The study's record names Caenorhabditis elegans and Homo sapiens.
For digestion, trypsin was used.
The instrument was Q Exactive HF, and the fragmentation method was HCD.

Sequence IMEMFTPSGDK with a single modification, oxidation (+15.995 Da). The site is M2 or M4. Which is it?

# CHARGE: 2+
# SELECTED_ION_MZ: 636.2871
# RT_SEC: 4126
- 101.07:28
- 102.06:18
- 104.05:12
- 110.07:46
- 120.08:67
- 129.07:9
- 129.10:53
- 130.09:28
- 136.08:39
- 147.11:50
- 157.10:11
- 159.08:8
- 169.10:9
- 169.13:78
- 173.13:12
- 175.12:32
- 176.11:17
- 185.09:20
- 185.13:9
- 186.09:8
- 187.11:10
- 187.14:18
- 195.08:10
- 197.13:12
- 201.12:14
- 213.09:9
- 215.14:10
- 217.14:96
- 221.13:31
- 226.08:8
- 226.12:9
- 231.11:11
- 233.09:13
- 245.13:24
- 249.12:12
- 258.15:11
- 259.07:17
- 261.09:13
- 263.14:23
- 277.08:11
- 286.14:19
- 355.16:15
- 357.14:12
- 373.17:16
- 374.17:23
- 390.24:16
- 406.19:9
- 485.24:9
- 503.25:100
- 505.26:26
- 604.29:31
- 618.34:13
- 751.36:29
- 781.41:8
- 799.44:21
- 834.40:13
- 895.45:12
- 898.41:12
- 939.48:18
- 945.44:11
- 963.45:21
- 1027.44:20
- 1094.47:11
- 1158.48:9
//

Site assignment: M4 (IMEM(+15.99)FTPSGDK). The site that agrees with b2 at 245.13, b3 at 374.17 and y9 at 1027.44 is M4 and not M2.

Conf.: 0.99
Assigned peaks: y5 (503.25), a2 (217.14), imm F (120.08), y1-H2O (129.10), y1 (147.11), y6 (604.29), y7 (751.36), y1-NH3 (130.09), b2 (245.13), b3 (374.17), y9-CH4SO (963.45), y9 (1027.44), int. TPS (286.14), imm E (102.06), y8-CH4SO (834.40), int. PSGD (357.14), imm M (104.05), y5-H2O (485.24), y4 (406.19), y10 (1158.48)